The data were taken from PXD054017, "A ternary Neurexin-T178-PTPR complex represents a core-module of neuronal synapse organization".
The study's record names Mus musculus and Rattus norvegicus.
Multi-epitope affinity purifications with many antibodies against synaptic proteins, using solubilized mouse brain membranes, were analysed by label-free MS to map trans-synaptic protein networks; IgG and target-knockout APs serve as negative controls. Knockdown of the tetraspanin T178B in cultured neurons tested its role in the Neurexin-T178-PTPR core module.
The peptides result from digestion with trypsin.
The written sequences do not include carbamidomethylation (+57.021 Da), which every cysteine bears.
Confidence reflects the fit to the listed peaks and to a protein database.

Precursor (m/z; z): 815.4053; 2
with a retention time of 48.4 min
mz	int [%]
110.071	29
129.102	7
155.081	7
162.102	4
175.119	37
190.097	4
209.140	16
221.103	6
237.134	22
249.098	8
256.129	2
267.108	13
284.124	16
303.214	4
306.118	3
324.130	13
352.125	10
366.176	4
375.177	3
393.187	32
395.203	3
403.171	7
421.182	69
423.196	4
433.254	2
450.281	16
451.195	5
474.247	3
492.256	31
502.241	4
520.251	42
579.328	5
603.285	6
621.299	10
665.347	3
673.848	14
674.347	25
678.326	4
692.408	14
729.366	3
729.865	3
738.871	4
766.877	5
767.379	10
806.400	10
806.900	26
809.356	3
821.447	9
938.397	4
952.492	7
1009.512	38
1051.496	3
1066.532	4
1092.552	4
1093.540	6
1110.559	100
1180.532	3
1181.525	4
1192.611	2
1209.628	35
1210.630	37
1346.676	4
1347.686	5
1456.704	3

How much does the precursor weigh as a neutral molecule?
Subtract 1.00728 from the m/z and multiply the result by 2: 1628.796 Da.

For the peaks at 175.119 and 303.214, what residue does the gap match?
The two peaks differ by 128.095; this matches lysine (K), residue mass 128.095.

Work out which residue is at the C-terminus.
Arginine (R).

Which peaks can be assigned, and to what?
175.119 -> y1 +R | 303.214 -> y2 +K | 450.281 -> y3 +F | 579.328 -> y4 +E | 692.408 -> y5 +L | 821.447 -> y6 +E | 952.492 -> y7 +M | 1009.512 -> y8 +G | 1110.559 -> y9 +T | 1209.628 -> y10 +V | 1346.676 -> y11 +H | 673.848 -> y11^2 | 766.877 -> y13^2 +GE | 155.081 -> b2 +PG | 284.124 -> b3 +E | 421.182 -> b4 +H | 520.251 -> b5 +V | 621.299 -> b6 +T | 678.326 -> b7 +G | 809.356 -> b8 +M | 938.397 -> b9 +E | 1180.532 -> b11 +LE | 433.254 -> y3-NH3 | 1092.552 -> y9-H2O | 1093.540 -> y9-NH3 | 1192.611 -> y10-NH3 | 729.366 -> y12-H2O^2 | 403.171 -> b4-H2O | 502.241 -> b5-H2O | 603.285 -> b6-H2O | 256.129 -> a3 | 393.187 -> a4 | 492.256 -> a5 | 806.400 -> parent-H2O^2 | 209.140 -> int. HV-CO | 237.134 -> int. HV | 249.098 -> int. EH-H2O | 267.108 -> int. EH | 306.118 -> int. GEH-H2O | 324.130 -> int. GEH | 366.176 -> int. EHV | 395.203 -> int. HVTG | 423.196 -> int. GEHV | 110.071 -> Imm-H | 729.865 -> y12-H2O^2 13C | 1181.525 -> b11 13C | 1210.630 -> y10 13C | 1347.686 -> y11 13C

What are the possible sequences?
PGEHVTGMELEFKR (prob. 99%)